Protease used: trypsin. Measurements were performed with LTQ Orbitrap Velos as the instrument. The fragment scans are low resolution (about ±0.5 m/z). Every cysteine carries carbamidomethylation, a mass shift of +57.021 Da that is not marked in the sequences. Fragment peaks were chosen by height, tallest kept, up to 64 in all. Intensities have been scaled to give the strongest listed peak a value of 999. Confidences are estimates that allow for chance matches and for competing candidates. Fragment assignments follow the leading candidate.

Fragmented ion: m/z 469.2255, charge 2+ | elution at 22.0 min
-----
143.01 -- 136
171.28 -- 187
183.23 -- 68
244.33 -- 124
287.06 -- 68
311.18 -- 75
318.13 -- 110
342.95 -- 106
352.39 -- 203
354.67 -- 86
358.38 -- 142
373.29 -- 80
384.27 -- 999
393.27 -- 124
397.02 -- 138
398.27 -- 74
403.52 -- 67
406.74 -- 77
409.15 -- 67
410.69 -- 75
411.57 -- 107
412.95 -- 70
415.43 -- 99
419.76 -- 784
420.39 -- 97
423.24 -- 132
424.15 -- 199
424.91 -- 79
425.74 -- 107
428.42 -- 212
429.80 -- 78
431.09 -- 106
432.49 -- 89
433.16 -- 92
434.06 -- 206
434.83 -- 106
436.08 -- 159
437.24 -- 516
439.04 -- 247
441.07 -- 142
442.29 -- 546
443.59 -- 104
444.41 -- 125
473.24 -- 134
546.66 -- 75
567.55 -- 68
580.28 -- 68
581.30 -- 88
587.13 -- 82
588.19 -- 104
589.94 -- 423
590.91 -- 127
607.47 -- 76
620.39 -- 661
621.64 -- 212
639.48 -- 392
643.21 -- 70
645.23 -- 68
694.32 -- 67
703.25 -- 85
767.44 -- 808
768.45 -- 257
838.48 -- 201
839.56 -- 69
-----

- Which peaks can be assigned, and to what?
    244.33 y2 +PK
  358.38 y3 +N
  473.24 y4 +D
  620.39 y5 +F
  767.44 y6 +M(ox)
  384.27 y6++
  838.48 y7 +A
  419.76 y7++
  171.28 b2 +VA
  318.13 b3 +M(ox)
  580.28 b5 +FD
  694.32 b6 +N
  768.45 y6 iso1
  839.56 y7 iso1

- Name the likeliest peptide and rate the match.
  VAM(ox)FDNPK (99%)